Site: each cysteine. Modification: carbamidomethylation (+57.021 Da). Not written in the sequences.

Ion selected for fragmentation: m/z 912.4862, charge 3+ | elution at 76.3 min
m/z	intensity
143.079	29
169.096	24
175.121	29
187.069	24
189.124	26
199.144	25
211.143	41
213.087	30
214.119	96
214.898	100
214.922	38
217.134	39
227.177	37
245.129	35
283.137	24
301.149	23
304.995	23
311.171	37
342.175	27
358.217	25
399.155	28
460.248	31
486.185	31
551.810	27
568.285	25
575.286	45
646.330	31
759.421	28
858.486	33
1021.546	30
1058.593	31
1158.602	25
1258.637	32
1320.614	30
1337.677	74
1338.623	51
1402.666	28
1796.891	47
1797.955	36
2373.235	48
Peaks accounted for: 175.121 [y1+], 575.286 [y7+], 646.330 [y8+], 759.421 [y9+], 858.486 [y10+], 1021.546 [y11+], 1158.602 [y12+], 1402.666 [y14+], 143.079 [b2+], 214.119 [b3+]
Best match: AAALSNNLALPILADEHYVLAGGSAGAR (confidence 0.90)
PTMs: none
Monoisotopic mass: 2734.4402 Da
Error: -1.3 ppm
Intensity explained: 26%
Backbone bonds with an ion: 10 of 27
Precursor neutral mass: 2734.437 Da
Order not shown by the fragments: L4-A14, D15-E16, G22-A27

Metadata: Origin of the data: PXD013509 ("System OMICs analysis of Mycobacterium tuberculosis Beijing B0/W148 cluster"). The sample was prepared from Mycobacterium tuberculosis. Experimental condition: material: cells; medium: Middlebrook 7H9 with OADC; extract: whole-cell lysate, in-gel trypsin digest. The protease here was trypsin. Spectra were acquired on Q Exactive.